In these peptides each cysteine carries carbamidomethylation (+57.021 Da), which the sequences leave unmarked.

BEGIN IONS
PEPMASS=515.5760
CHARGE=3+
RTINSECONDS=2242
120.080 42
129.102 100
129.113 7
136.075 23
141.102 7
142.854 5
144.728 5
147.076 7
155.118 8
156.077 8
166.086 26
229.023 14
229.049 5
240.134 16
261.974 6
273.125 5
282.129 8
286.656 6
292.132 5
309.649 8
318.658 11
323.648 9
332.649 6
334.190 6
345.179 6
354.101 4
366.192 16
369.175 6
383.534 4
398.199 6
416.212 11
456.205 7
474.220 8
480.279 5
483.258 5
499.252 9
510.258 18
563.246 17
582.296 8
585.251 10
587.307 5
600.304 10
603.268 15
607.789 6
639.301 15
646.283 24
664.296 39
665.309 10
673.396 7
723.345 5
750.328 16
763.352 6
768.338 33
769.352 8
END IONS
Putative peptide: KADTM[Oxidation]TLEEKSEF
Chance of being right: 0.99
Close rivals: none
PTMs: oxidation on M5 | Chemical formula: C65H105N15O26S | Error: -0.9 ppm | Explained intensity: 44% | Bond coverage: 7 of 12 | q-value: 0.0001 | Order taken from the database: K1-T4, K10-E12
Peak identities: 166.086 [y1], 510.258 [y4], 639.301 [y5], 768.338 [y6], 416.212 [b4], 563.246 [b5], 282.129 [b5++], 664.296 [b6], 332.649 [b6++], 750.328 [y6-H2O], 398.199 [b4-H2O], 499.252 [b5-CH4SO], 273.125 [b5-H2O++], 646.283 [b6-H2O], 323.648 [b6-H2O++], 345.179 [int. EKS], 474.220 [int. EEKS], 120.080 [imm F]

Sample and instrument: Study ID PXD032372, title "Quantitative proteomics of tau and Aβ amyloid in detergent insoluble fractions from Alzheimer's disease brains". This one is from Homo sapiens. Sample details: material: frontal cortex; clinical group: Alzheimer's disease. Digestion: Lys-N. Acquisition: HCD on Orbitrap Eclipse.